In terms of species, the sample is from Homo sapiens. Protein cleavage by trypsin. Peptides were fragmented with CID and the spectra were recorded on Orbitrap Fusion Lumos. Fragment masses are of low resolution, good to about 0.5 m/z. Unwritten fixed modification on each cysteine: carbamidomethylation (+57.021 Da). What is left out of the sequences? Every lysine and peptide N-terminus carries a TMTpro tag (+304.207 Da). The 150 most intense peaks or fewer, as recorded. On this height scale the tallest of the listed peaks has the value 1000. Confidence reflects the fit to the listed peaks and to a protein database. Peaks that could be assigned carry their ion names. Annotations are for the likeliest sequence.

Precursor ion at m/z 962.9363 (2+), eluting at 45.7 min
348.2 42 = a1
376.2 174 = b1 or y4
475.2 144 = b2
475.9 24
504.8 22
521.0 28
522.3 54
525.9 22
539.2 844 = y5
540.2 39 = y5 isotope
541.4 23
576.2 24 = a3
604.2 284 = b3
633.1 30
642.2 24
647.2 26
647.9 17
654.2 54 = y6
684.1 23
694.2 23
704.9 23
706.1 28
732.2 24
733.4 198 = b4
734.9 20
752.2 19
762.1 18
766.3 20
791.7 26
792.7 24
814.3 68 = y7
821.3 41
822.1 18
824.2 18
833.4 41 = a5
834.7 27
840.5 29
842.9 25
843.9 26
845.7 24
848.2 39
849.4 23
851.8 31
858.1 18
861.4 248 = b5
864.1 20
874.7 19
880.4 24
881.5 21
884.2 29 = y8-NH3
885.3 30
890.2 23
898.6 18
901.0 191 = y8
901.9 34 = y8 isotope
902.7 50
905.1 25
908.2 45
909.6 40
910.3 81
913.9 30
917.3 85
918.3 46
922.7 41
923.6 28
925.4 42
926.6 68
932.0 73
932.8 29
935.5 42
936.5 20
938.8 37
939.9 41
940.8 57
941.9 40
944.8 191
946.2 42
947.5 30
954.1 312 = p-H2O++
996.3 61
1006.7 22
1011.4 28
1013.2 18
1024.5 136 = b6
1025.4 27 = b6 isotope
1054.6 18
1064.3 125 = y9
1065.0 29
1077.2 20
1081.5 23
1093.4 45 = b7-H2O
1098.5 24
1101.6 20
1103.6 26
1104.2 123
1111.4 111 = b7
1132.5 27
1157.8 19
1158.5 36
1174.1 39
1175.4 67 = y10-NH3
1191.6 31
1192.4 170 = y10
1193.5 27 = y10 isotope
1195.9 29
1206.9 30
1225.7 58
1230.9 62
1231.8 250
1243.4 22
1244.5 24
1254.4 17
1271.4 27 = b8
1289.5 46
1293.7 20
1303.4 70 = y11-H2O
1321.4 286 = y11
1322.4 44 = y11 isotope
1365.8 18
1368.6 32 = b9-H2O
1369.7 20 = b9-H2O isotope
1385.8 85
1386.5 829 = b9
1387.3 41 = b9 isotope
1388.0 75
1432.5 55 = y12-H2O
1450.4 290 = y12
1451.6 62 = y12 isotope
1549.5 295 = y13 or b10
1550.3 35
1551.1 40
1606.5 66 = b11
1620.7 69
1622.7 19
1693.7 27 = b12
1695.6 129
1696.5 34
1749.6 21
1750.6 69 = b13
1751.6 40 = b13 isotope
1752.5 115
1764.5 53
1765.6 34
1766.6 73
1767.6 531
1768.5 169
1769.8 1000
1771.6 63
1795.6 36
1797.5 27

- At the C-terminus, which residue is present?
  R (arginine).

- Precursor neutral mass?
  A neutral mass of 1923.858 Da follows from (m/z − 1.00728) × 2.

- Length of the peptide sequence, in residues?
  A total of 14 residues.

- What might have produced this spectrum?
  - AVEEQYSCDYGSGR (prob. 0.99)

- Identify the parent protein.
  Solute carrier family 25 member 3 (SLC25A3, Q00325), residues 50 to 63.

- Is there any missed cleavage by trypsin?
  There are none.